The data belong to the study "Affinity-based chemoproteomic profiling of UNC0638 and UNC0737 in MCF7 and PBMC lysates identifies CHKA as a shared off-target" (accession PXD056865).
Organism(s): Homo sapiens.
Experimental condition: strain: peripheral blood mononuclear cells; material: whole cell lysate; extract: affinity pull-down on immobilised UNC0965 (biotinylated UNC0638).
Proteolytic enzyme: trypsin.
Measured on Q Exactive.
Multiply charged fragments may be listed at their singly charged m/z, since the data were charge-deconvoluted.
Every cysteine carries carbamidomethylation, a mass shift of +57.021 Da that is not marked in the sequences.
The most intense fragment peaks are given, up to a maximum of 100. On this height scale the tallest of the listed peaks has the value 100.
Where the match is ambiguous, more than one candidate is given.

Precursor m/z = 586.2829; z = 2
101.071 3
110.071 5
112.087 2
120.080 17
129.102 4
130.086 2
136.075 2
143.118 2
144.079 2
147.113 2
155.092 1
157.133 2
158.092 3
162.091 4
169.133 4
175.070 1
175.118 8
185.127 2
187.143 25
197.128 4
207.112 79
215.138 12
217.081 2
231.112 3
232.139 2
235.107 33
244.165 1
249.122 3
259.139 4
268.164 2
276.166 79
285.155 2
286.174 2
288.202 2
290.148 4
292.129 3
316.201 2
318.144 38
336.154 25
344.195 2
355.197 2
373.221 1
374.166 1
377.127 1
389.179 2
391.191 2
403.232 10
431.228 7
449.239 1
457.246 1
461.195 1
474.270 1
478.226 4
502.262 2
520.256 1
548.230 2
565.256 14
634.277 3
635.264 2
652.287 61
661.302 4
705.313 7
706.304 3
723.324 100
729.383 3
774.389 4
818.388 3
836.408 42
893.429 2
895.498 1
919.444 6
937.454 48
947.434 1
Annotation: 175.118 -> y1, 276.166 -> y2, 391.191 -> y3, 478.226 -> y4, 565.256 -> y5, 652.287 -> y6, 723.324 -> y7, 836.408 -> y8, 937.454 -> y9, 235.107 -> b2, 336.154 -> b3, 449.239 -> b4, 158.092 -> y1-NH3, 259.139 -> y2-NH3, 374.166 -> y3-NH3, 461.195 -> y4-NH3, 548.230 -> y5-NH3, 634.277 -> y6-H2O, 635.264 -> y6-NH3, 705.313 -> y7-H2O, 706.304 -> y7-NH3, 919.444 -> y9-H2O, 318.144 -> b3-H2O, 431.228 -> b4-H2O, 502.262 -> b5-H2O, 207.112 -> a2, 157.133 -> int. LA-CO, 175.070 -> int. SS, 185.127 -> int. LA, 187.143 -> int. TL-CO, 197.128 -> int. TL-H2O, 215.138 -> int. TL, 217.081 -> int. DT, 231.112 -> int. FT-H2O, 249.122 -> int. FT, 268.164 -> int. TLA-H2O, 286.174 -> int. TLA, 377.127 -> int. SSSD, 112.087 -> imm R-NH3, 120.080 -> imm F
Best candidate: SFTLASSSDTR, very strong
Mods: none
Formula: C48H78N14O20
Mass error: -0.4 ppm
Matched intensity: 88%
Source protein: Chitotriosidase-1 (CHIT1, Q13231)
Location: 270-280
Residues the ladder does not order: S1-F2